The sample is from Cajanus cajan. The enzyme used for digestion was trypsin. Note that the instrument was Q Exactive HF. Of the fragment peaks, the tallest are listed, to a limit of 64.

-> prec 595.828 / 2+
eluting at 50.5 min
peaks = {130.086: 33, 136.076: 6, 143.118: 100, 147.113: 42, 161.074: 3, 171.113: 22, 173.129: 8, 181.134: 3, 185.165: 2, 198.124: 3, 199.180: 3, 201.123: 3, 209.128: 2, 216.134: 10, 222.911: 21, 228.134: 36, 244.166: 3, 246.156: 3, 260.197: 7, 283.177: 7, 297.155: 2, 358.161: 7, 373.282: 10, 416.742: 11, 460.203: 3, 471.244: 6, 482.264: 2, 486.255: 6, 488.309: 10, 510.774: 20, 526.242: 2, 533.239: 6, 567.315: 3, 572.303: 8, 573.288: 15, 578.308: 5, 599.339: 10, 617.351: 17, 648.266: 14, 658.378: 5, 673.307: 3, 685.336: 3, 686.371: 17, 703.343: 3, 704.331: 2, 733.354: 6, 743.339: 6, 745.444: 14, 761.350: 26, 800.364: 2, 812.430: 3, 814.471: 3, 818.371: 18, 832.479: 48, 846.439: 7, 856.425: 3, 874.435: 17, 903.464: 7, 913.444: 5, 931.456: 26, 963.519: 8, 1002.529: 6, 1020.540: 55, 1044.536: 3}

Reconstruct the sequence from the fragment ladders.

The uncharged mass of the precursor at m/z 595.828 (2+) is 1189.641 Da.

y series, C-terminal residue first, counted from water plus a proton (19.018):
y1 147.113: +128.095 = K
y2 260.197: +113.084 = L/I
y3 373.282: +113.085 = L/I
y4 488.309: +115.027 = D
y5 617.351: +129.042 = E
y6 745.444: +128.093 = K
y7 832.479: +87.035 = S
y8 963.519: +131.040 = M
y9 1020.540: +57.021 = G
End of the y ladder to MH+: 170.11 = tentatively A + V, or G + L/I, order unknown

b ladder, read from the N-terminal end, beginning with a proton (1.007):
b2 171.113: +170.106 = tentatively A + V, or G + L/I, order unknown
b3 228.134: +57.021 = G
b? 703.343: +475.209 = residues not identified by this step
b? 818.371: +115.028 = D
b? 931.456: +113.085 = L/I
b? 1044.536: +113.080 = L/I
MH+ minus water minus the last b ion: 128.10 = K

Result: [170.106 Da]GMSKEDLLK, incomplete where a mass is shown. Read L as L or I.

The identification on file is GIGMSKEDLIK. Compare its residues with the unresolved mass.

Gap 170.106 -> GI (170.106)
Whole peptide: calculated 1189.638 Da, measured 1189.641.

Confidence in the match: 0.99
Peaks accounted for: 147.11 -> y1; 260.20 -> y2; 373.28 -> y3; 488.31 -> y4; 617.35 -> y5; 745.44 -> y6; 832.48 -> y7; 416.74 -> y7++; 963.52 -> y8; 482.26 -> y8++; 1020.54 -> y9; 510.77 -> y9++; 567.32 -> y10++; 171.11 -> b2; 228.13 -> b3; 703.34 -> b7; 818.37 -> b8; 931.46 -> b9; 1044.54 -> b10; 130.09 -> y1-NH3; 599.34 -> y5-H2O; 814.47 -> y7-H2O; 1002.53 -> y9-H2O; 685.34 -> b7-H2O; 800.36 -> b8-H2O; 913.44 -> b9-H2O; 143.12 -> a2; 903.46 -> a9; 198.12 -> int(SK-H2O); 216.13 -> int(SK); 358.16 -> int(EDL); 460.20 -> int(SKED); 471.24 -> int(EDLI); 486.26 -> int(KEDL)